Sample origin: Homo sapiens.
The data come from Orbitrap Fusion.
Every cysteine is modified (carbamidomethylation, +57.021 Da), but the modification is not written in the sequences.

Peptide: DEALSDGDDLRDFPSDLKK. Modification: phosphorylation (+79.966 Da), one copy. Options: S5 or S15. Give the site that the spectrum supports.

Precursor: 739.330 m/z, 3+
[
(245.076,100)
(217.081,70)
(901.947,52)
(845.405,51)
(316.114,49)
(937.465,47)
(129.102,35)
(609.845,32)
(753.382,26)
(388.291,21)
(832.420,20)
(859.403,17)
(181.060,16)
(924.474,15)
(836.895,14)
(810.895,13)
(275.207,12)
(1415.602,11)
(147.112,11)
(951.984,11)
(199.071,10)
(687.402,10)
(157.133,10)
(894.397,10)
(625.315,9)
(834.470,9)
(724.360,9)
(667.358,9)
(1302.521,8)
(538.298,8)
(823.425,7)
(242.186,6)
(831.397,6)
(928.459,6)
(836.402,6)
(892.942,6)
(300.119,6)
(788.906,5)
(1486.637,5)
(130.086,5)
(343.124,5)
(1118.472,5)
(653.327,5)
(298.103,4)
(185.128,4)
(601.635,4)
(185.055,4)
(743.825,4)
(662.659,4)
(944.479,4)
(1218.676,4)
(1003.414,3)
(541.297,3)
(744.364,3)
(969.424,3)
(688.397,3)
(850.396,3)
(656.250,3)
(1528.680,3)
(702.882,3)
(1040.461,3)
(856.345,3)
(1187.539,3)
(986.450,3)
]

Modification site S5, peptide DEALS(+79.97)DGDDLRDFPSDLKK. The site that agrees with y10^2+ at 609.845, y13^2+ at 753.382 and y14^2+ at 810.895 is S5 and not S15.

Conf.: firm
Marked peaks: 129.102 is y1-18, 130.086 is y1-17, 147.112 is y1, 157.133 is int AL-28, 185.128 is int AL, 217.081 is a2, 242.186 is int LK, 245.076 is b2, 275.207 is y2, 298.103 is b3-18, 300.119 is int PSD, 316.114 is b3, 388.291 is y3, 541.297 is int PSDLK, 609.845 is y10^2+, 667.358 is y11^2+, 687.402 is y6, 688.397 is y6 isotope, 753.382 is y13^2+, 810.895 is y14^2+, 834.470 is y7, 845.405 is y15-98^2+, 894.397 is y15^2+, 901.947 is y16-98^2+, 937.465 is y17-98^2+, 986.450 is y17^2+, 1218.676 is y10